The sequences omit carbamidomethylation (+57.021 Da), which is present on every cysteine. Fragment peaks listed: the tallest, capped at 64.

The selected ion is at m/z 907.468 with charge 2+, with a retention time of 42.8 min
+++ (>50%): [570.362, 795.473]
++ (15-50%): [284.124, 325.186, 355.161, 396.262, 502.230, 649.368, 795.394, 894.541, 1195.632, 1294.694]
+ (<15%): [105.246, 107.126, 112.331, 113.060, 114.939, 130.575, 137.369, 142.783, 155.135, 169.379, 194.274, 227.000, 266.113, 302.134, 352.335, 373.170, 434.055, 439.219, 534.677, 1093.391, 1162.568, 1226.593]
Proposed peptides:
1. ETAAFVGEDVPGAPLNVK - 45%
2. ETAAFVGEDVPGAPINVK - 45%
Mass alone cannot separate the I and L versions.
Neutral mass: 1812.921 Da
Assigned peaks, assuming the first: b_3-H2O (284.124), b_3 (302.134), int(PLN) (325.186), b_4-H2O (355.161), b_4 (373.170), b_5-H2O (502.230), y_5 (570.362), y_8 (795.473), y_9 (894.541), y_12 (1195.632), y_13 (1294.694)

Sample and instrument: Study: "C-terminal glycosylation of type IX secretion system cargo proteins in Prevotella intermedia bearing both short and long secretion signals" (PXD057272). Sample source (organism): Prevotella intermedia ATCC 25611 = DSM 20706. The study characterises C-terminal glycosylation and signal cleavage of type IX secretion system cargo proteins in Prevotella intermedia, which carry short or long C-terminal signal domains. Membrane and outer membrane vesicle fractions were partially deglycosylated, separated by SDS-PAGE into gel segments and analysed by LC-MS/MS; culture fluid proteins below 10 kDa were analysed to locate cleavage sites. The proteins were cleaved with trypsin. Source instrument: Orbitrap Fusion Lumos.